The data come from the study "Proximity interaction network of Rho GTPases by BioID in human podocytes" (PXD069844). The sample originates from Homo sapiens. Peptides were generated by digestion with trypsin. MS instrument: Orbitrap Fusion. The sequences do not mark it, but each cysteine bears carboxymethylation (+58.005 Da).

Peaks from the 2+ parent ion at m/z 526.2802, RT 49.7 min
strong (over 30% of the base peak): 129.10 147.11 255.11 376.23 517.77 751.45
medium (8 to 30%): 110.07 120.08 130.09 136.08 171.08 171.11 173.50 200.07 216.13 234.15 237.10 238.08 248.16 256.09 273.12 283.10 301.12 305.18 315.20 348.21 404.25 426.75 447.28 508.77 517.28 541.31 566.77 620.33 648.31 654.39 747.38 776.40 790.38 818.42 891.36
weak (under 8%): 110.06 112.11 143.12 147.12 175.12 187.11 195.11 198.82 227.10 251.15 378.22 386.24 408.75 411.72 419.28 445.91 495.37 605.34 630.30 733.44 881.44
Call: [Formyl]-GNTPLHVASK
P(correct): 0.90
Chemical formula: C45H74N14O15 | Error: +0.0 ppm | Cleavages seen: 8 of 9 | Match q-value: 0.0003 | Taxon: Homo sapiens | Measured neutral mass: 1050.546 Da | Order not shown by the fragments: G1-N2
Fragment assignments:
110.07: H immonium
129.10: y_1-H2O
130.09: y_1-NH3
143.12: int. VA-CO
147.11: y_1
171.11: int. VA
200.07: b_2
216.13: y_2-H2O
234.15: y_2
251.15: int. LH
273.12: a_3
283.10: b_3-H2O
301.12: b_3
305.18: y_3
348.21: int. PLH
376.23: y_7 2+
386.24: y_4-H2O
404.25: y_4
426.75: y_8 2+
447.28: int. PLHV
517.28: precursor-H2O 2+
517.77: precursor-NH3 2+
541.31: y_5
605.34: int. PLHVAS
630.30: b_6-H2O
648.31: b_6
654.39: y_6
733.44: y_7-H2O
747.38: b_7
751.45: y_7
818.42: b_8